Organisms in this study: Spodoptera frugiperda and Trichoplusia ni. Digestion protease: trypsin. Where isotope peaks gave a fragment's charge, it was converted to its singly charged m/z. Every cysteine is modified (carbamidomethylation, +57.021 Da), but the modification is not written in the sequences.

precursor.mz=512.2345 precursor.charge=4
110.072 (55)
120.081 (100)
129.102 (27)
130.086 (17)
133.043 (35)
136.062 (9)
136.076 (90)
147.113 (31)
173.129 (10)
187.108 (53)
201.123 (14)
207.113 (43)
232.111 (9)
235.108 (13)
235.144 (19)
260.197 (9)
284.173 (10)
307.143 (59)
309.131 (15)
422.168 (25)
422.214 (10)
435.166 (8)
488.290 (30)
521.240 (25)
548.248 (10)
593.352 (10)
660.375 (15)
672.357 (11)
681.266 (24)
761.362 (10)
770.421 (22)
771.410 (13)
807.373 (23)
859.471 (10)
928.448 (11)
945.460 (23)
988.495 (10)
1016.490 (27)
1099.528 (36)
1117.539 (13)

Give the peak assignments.
110.072 is Imm-H, 120.081 is Imm-F, 129.102 is y1-H2O, 130.086 is y1-NH3, 133.043 is Imm-C(cam), 147.113 is y1, 307.143 is y2, 309.131 is b3, 422.168 is y3, 422.214 is b4, 521.240 is y4, 672.357 is b6, 681.266 is y5, 945.460 is b9, 988.495 is a10, 1016.490 is b10, 1099.528 is b11-H2O, 1117.539 is b11

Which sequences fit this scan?
GNHILHSEGATFTCVDCK, probability 99%

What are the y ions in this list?
y1, y2, y3, y4 and y5.